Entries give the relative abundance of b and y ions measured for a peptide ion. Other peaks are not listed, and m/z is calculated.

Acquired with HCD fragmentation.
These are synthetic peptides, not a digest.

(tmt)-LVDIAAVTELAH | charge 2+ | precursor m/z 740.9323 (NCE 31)
[156.08, 100] (y1)
[227.11, 45] (y2)
[340.20, 13] (y3)
[343.25, 7] (b1)
[442.32, 6] (b2)
[469.24, 4] (y4)
[557.35, 21] (b3)
[570.29, 8] (y5)
[670.43, 11] (b4)
[811.43, 1] (y8)
[812.51, 39] (b6)
[911.58, 31] (b7)
[924.51, 3] (y9)
[1012.62, 9] (b8)
[1039.54, 1] (y10)
[1138.61, 2] (y11)
[1141.67, 23] (b9)
[1254.75, 19] (b10)
[1325.79, 22] (b11)

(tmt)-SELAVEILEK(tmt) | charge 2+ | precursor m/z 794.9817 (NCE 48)
[317.20, 34] (b1)
[376.28, 33] (y1)
[446.24, 100] (b2)
[505.32, 16] (y2)
[559.33, 64] (b3)
[618.40, 13] (y3)
[630.37, 73] (b4)
[729.43, 28] (b5)
[731.49, 5] (y4)
[858.48, 32] (b6)
[860.53, 5] (y5)
[959.60, 2] (y6)
[971.56, 4] (b7)
[1213.69, 1] (b9)

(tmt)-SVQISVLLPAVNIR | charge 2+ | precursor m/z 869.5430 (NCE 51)
[175.12, 40] (y1)
[288.20, 11] (y2)
[317.20, 100] (b1)
[402.25, 4] (y3)
[416.27, 51] (b2)
[501.31, 4] (y4)
[544.33, 77] (b3)
[572.35, 2] (y5)
[657.41, 24] (b4)
[669.40, 9] (y6)
[744.45, 38] (b5)
[782.49, 3] (y7)
[843.51, 12] (b6)
[895.57, 2] (y8)
[956.60, 5] (b7)
[994.64, 2] (y9)
[1081.67, 1] (y10)